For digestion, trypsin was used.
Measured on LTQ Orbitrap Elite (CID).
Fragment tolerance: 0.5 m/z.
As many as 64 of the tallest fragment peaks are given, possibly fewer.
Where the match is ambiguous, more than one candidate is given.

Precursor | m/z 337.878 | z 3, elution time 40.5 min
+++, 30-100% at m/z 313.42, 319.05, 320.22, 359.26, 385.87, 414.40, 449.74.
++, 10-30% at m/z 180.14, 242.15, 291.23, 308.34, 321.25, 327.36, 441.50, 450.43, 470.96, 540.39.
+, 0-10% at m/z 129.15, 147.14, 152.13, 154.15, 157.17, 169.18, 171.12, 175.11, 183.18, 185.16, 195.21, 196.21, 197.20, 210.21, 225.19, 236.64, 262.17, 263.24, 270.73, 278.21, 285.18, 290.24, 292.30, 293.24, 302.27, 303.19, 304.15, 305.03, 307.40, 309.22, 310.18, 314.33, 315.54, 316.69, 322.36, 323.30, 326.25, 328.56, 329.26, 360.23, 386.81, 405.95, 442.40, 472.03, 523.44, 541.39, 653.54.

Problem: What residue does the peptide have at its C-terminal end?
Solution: Lysine, i.e. K.

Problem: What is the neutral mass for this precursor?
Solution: 1010.612 Da; that is (m/z − 1.00728) times 3.

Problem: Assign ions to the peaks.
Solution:
147.14  y1
180.14  y3++
185.16  b2
262.17  y2
313.42  b3
327.36  b6++
359.26  y3
360.23  y3 13C
414.40  y7++
470.96  y8++
540.39  b5
541.39  b5 13C
653.54  b6

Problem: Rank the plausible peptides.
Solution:
* ALKLNIPDK (confidence 99%)

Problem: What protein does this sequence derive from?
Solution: Probable membrane transporter protein (SAMEA1710456_01502, A0AAX3GYX8), residues 68 to 76 (not unique: other genes encoding it, 2).